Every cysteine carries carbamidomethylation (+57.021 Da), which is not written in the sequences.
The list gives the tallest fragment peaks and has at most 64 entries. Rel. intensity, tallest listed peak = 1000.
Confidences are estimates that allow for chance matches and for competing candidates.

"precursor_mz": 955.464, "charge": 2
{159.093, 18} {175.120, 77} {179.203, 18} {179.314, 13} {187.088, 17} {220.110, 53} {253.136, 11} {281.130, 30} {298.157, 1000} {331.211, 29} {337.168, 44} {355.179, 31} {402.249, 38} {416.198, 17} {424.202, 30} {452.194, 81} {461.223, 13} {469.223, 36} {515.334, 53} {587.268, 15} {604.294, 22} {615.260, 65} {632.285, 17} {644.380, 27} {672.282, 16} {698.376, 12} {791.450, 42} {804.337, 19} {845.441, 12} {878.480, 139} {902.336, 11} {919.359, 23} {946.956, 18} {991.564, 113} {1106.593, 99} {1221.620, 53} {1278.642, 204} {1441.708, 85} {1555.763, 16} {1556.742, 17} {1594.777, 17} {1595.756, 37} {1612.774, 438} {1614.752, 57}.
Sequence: unidentified
Precursor neutral mass: 1908.913 Da

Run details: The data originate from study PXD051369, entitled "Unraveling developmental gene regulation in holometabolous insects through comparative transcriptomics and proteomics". Sample from Bombyx mori. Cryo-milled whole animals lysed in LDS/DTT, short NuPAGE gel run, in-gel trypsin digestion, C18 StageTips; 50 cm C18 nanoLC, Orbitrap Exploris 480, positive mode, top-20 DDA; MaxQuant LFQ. Recorded for this sample: material: whole animal; time: egg, freshly laid (white); stage: egg. The digesting enzyme was trypsin. Which instrument and fragmentation? Orbitrap Exploris 480 and HCD.